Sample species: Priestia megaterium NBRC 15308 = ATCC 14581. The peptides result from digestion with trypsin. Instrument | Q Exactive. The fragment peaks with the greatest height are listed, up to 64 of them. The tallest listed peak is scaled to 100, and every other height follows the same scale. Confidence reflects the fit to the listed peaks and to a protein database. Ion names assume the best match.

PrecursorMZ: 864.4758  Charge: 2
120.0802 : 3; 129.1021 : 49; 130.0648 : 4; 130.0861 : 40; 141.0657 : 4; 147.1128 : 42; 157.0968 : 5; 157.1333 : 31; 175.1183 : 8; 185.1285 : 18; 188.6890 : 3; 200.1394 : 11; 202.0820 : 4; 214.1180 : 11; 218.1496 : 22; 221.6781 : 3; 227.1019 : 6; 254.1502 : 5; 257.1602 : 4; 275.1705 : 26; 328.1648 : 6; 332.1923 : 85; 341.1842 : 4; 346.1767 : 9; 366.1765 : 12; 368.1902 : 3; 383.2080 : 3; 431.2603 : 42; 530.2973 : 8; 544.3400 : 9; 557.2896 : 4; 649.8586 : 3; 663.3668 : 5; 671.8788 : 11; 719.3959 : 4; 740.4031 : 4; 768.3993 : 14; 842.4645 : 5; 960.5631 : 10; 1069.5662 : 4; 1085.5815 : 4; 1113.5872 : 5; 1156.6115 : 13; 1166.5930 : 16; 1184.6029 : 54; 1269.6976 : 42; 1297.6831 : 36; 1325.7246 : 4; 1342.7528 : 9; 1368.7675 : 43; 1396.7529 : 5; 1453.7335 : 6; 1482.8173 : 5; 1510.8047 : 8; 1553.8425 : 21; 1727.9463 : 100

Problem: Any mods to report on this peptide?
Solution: No, none.

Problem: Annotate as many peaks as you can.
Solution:
120.08	Imm-F
129.10	y1-18
130.09	y1-17
147.11	y1
157.10	int(VG)
157.13	a2
185.13	b2
200.14	y2-18
202.08	int(SN)
214.12	int(VGG)
218.15	y2
227.10	int(PE)
254.15	b3-18
257.16	y3-18
275.17	y3
328.16	int(PFT-18)
332.19	y4
346.18	int(PFT)
368.19	b4-18
431.26	y5
530.30	int(PFTAI)
544.34	y6
557.29	b10^2
663.37	y13-17^2
671.88	y13^2
740.40	a7
768.40	b7
960.56	y10
1113.59	b10
1156.61	a11
1166.59	b11-18
1184.60	b11
1269.70	a12
1297.68	b12
1325.72	y13-17
1342.75	y13
1368.77	a13
1396.75	b13
1510.80	b15
1727.95	precursor

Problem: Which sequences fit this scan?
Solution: ALSNPERPFTAIVGGAK
Assignment confidence: firm, 99%